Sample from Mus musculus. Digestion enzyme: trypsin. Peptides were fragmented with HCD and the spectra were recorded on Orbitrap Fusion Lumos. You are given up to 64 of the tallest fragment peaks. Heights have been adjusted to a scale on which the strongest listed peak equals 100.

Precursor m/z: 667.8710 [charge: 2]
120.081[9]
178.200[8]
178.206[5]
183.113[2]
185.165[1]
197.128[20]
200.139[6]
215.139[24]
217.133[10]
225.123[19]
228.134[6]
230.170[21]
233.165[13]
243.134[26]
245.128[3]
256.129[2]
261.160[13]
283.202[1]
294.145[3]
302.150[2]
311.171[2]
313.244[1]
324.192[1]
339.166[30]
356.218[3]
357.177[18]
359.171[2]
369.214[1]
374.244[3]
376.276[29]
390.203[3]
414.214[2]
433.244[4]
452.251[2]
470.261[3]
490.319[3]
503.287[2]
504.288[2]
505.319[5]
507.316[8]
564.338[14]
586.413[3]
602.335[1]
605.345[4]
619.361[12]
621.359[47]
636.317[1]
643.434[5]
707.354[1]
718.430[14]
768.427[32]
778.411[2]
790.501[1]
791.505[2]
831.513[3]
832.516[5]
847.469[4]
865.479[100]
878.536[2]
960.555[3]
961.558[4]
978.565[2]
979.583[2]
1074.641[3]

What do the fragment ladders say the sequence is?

A neutral mass of 1333.727 Da follows from the precursor at m/z 667.8710 with charge 2+.

For the y series, read from the C-terminus and start from water plus a proton (19.018):
y1 376.276: +357.258 = K(+229.16)
y2 507.316: +131.040 = M
y3 564.338: +57.022 = G
y4 621.359: +57.021 = G
y5 768.427: +147.068 = F
y6 865.479: +97.052 = P
y7 978.565: +113.086 = L/I
Final y -> MH+: 356.17 = an open gap

b series from the N-terminal end, starting value H+ (1.007):
b2 243.134: +242.127 = possibly E + L/I (order not shown)
b3 357.177: +114.043 = N
b4 470.261: +113.084 = L/I

What the steps support is [242.127]NLPFGGMK[+229.1629]; they leave the rest open. L is written for L/I.

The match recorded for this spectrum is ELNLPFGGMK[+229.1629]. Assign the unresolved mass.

EL accounts for the 242.127 gap (calc. 242.127).
Calculated mass 1333.727 Da; observed 1333.727 Da.

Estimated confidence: 99%
Peak annotations:
ion	m/z
imm. F	120.081
int LN-CO	200.139
a2	215.139
int PF-CO	217.133
b2-H2O	225.123
int LN	228.134
tag ion	230.170
b2	243.134
int PF	245.128
int PFG	302.150
b3-H2O	339.166
b3	357.177
int PFGG	359.171
y1	376.276
y6++	433.244
b4-H2O	452.251
b4	470.261
y2	507.316
y3	564.338
y4	621.359
y5	768.427
y6	865.479
y7	978.565